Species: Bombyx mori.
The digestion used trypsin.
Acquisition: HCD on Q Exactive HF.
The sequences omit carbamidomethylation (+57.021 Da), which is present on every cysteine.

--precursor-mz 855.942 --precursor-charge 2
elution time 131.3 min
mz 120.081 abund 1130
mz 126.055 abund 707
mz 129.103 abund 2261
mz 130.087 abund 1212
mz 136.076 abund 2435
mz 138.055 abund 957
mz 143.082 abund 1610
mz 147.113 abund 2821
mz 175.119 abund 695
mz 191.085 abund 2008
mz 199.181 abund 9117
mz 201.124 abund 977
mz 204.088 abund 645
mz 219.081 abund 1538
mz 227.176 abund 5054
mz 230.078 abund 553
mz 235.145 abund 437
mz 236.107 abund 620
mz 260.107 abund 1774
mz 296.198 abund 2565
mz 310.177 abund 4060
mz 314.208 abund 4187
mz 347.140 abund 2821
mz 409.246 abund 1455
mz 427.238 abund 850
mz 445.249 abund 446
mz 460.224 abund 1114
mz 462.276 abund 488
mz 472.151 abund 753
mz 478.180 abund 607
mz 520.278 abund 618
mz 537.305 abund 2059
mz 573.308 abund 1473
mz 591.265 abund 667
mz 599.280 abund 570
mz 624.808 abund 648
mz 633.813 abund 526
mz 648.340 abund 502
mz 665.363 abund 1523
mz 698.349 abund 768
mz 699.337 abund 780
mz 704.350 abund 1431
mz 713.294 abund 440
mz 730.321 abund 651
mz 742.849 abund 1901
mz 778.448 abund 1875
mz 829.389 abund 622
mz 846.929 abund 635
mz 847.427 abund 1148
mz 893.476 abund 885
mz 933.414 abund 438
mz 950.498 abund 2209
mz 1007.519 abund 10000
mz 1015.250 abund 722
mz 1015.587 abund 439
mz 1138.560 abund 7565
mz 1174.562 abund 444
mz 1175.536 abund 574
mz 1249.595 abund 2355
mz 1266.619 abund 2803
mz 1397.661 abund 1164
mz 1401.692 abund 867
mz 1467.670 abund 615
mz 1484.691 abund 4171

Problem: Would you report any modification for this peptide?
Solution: None to report.

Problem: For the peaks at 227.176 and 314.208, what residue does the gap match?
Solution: The distance between the peaks is 87.032, which fits the residue mass of serine (S), 87.032.

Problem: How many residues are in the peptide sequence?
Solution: Residues: 15.

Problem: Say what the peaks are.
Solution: 129.103: y1-H2O, 130.087: y1-NH3, 136.076: imm Y, 147.113: y1, 191.085: int SM-CO, 199.181: a2, 201.124: int IS, 219.081: int SM, 227.176: b2, 230.078: int GGD, 260.107: int MQ, 296.198: b3-H2O, 310.177: y2, 314.208: b3, 347.140: int SMQ, 409.246: y3, 427.238: b4-H2O, 445.249: b4, 460.224: int ISMQ, 478.180: int SMQM, 520.278: y4-NH3, 537.305: y4, 573.308: b5, 624.808: y11-H2O^2, 633.813: y11^2, 648.340: y5-NH3, 665.363: y5, 699.337: y12^2, 704.350: b6, 742.849: y13^2, 778.448: y6, 846.929: prec-H2O^2, 847.427: prec-NH3^2, 893.476: y7, 933.414: b9, 950.498: y8, 1007.519: y9, 1138.560: y10, 1174.562: b11, 1249.595: y11-NH3, 1266.619: y11, 1397.661: y12, 1401.692: b13, 1467.670: y13-NH3, 1484.691: y13

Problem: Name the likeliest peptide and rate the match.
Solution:
1) IISMQMGGDLQQVYK: high

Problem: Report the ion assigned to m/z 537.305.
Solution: m/z 537.305, ion y4, the last 4 residues (QVYK), charge 1+.

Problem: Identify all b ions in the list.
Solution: b2, b3, b4, b5, b6, b9, b11 and b13.

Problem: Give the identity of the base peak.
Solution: m/z 1007.519 = y9; the last 9 residues (GGDLQQVYK), charge 1+.

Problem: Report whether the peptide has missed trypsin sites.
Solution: Count: 0.